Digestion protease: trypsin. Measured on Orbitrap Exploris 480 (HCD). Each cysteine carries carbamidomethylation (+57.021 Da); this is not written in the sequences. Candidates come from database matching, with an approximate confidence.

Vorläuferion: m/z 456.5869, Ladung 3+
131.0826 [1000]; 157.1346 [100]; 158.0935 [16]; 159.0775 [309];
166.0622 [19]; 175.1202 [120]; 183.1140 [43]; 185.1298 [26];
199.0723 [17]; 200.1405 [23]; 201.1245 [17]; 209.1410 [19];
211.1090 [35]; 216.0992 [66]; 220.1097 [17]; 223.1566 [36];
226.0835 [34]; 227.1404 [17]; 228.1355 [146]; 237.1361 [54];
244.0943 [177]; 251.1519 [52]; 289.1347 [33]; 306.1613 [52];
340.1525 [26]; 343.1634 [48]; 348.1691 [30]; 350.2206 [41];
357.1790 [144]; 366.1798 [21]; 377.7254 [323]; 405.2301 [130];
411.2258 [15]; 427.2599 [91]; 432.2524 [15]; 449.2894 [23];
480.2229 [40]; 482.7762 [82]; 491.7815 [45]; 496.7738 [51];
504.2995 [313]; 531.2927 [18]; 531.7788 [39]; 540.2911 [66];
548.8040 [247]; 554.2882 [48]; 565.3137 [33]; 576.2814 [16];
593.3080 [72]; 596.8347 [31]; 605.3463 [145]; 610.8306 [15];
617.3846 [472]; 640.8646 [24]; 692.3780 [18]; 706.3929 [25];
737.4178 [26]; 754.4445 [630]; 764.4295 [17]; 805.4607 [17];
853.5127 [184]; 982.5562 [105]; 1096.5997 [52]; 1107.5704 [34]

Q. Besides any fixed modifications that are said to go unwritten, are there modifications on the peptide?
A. No, nothing to report.

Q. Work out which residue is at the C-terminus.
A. Arginine, R.

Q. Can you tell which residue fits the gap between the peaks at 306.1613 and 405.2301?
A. The difference is 99.0688, which corresponds to valine (V), residue mass 99.0684.

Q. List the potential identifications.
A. SALNEVHLVVMR (0.99)

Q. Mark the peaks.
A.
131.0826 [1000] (a2); 157.1346 [100] (internal AL-CO); 158.0935 [16] (y1-NH3); 159.0775 [309] (b2);
166.0622 [19] (unassigned); 175.1202 [120] (y1); 183.1140 [43] (unassigned); 185.1298 [26] (internal AL);
199.0723 [17] (unassigned); 200.1405 [23] (internal LN-CO); 201.1245 [17] (unassigned); 209.1410 [19] (internal VH-CO);
211.1090 [35] (unassigned); 216.0992 [66] (internal NE-CO); 220.1097 [17] (unassigned); 223.1566 [36] (internal HL-CO);
226.0835 [34] (internal NE-H2O); 227.1404 [17] (unassigned); 228.1355 [146] (internal LN); 237.1361 [54] (internal VH);
244.0943 [177] (internal NE); 251.1519 [52] (internal HL); 289.1347 [33] (y2-NH3); 306.1613 [52] (y2);
340.1525 [26] (unassigned); 343.1634 [48] (internal NEV); 348.1691 [30] (internal EVH-H2O); 350.2206 [41] (internal VHL);
357.1790 [144] (internal LNE); 366.1798 [21] (internal EVH); 377.7254 [323] (y6²⁺); 405.2301 [130] (y3);
411.2258 [15] (unassigned); 427.2599 [91] (y7²⁺); 432.2524 [15] (unassigned); 449.2894 [23] (internal VHLV);
480.2229 [40] (internal NEVH); 482.7762 [82] (y8-H2O²⁺); 491.7815 [45] (y8²⁺); 496.7738 [51] (unassigned);
504.2995 [313] (y4); 531.2927 [18] (unassigned); 531.7788 [39] (unassigned); 540.2911 [66] (y9-NH3²⁺);
548.8040 [247] (y9²⁺); 554.2882 [48] (unassigned); 565.3137 [33] (unassigned); 576.2814 [16] (unassigned);
593.3080 [72] (unassigned); 596.8347 [31] (y10-NH3²⁺); 605.3463 [145] (y10²⁺); 610.8306 [15] (unassigned);
617.3846 [472] (y5); 640.8646 [24] (y11²⁺); 692.3780 [18] (unassigned); 706.3929 [25] (unassigned);
737.4178 [26] (y6-NH3); 754.4445 [630] (y6); 764.4295 [17] (unassigned); 805.4607 [17] (unassigned);
853.5127 [184] (y7); 982.5562 [105] (y8); 1096.5997 [52] (y9); 1107.5704 [34] (unassigned)

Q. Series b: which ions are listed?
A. b2.

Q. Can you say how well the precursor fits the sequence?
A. The error is -0.2 ppm relative to the theoretical m/z of 456.5870.

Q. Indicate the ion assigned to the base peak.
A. The ion at m/z 131.0826 is a2, corresponding to the first 2 residues (SA), charge 1+, minus CO.